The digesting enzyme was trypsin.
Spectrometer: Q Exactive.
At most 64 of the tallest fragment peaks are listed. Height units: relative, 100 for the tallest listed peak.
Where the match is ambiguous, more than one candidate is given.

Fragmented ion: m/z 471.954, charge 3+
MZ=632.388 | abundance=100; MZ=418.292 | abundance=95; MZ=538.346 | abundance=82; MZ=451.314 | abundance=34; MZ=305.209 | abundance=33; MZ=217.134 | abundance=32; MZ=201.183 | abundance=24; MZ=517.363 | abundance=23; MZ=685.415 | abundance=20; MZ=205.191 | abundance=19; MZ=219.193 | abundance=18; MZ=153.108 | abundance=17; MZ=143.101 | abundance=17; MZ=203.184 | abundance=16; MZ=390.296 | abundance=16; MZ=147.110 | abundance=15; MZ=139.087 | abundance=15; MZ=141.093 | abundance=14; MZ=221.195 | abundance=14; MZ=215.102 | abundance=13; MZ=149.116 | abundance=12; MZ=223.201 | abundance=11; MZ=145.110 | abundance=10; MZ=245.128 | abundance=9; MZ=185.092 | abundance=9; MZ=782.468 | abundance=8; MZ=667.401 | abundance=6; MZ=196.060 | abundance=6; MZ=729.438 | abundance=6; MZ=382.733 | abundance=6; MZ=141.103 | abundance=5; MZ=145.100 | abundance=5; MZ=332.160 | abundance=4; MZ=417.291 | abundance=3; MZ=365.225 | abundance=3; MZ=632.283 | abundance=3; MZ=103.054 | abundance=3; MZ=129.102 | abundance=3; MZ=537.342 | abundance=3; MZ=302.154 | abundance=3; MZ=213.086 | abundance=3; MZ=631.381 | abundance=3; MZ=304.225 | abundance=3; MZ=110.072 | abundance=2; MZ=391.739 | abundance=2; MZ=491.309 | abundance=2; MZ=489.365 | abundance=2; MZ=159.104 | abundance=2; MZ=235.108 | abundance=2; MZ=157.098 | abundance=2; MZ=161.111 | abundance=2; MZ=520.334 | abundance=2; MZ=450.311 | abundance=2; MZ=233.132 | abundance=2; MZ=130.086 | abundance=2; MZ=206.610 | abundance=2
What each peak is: 451.314 (y1) | 538.346 (y2) | 685.415 (y3) | 782.468 (y4) | 391.739 (y4²⁺) | 418.292 (b1) | 517.363 (b2) | 632.388 (b3) | 729.438 (b4) | 520.334 (y2-H2O) | 667.401 (y3-H2O) | 382.733 (y4-H2O²⁺) | 390.296 (a1) | 489.365 (a2) | 185.092 (internal-DP-CO) | 213.086 (internal-DP) | 215.102 (internal-VD) | 217.134 (internal-PF-CO) | 235.108 (internal-FS) | 245.128 (internal-PF) | 332.160 (internal-PFS) | 305.209 (intact tag)
Sequences that fit: {"[+304.2054]-IVDPFSK[+304.2054]": 0.99}
Theoretical neutral mass: 1412.8489 Da
Share of listed intensity explained: 66%
Bond coverage: 6 of 6
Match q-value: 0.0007
Neutral mass: 1412.840 Da
Residues the ladder does not order: none